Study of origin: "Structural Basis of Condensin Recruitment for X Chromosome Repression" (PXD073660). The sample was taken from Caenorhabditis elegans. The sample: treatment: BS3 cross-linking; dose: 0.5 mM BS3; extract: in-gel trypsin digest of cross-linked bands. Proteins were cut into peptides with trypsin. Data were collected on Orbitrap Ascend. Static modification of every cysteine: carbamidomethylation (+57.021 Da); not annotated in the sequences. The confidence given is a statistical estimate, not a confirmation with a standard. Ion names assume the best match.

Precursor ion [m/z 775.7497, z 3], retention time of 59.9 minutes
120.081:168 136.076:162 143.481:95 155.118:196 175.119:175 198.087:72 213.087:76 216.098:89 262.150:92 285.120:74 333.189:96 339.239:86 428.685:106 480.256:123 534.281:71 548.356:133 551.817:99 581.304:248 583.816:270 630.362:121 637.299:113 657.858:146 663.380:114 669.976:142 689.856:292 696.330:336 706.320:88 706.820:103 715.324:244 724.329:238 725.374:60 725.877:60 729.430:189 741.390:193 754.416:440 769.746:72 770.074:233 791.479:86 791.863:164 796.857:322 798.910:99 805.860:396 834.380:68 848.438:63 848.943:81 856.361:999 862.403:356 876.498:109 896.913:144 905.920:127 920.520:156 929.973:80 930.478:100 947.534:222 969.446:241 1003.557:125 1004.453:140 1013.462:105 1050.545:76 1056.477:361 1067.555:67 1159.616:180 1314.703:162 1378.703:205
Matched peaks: [(175.119, "y(1) +R"), (548.356, "y(4) +FLL"), (663.380, "y(5) +D"), (791.479, "y(6) +K"), (920.520, "y(7) +E"), (1067.555, "y(8) +M[Oxidation]"), (534.281, "y(8)(2+)"), (583.816, "y(9)(2+) +V"), (1378.703, "y(11) +PD"), (689.856, "y(11)(2+)"), (725.374, "y(12)(2+) +A"), (798.910, "y(13)(2+) +F"), (848.438, "y(14)(2+) +V"), (929.973, "y(15)(2+) +Y"), (1050.545, "y(17)(2+) +IQ"), (155.118, "b(1) +[Delta:H(2)C(2)]-K"), (339.239, "b(3) +AI"), (630.362, "b(5) +QY"), (729.430, "b(6) +V"), (876.498, "b(7) +F"), (947.534, "b(8) +A"), (1159.616, "b(10) +PD"), (1003.557, "y(8)-64"), (551.817, "y(9)-64(2+)"), (1314.703, "y(11)-64"), (657.858, "y(11)-64(2+)"), (754.416, "precursor-64(3+)"), (769.746, "precursor-18(3+)"), (770.074, "precursor-17(3+)"), (120.081, "imm. F"), (136.076, "imm. Y"), (725.877, "y(12)(2+) isotope"), (848.943, "y(14)(2+) isotope"), (930.478, "y(15)(2+) isotope")]
Suggested sequence: [Delta:H(2)C(2)]-KAIQYVFAPDVM[Oxidation]EKDFLLR
Posterior probability: 0.85
Not ruled out: something unlisted (0.15)
Mods: an acetaldehyde adduct on the N-terminus and oxidation on M12
Calculated monoisotopic mass: 2324.2239 Da
Intensity explained: 45%
Cleavages seen: 15 of 18
From protein: Condensin complex subunit 1 (dpy-28, Q9U2M1)
Organism: Caenorhabditis elegans
Observed mass: 2324.227 Da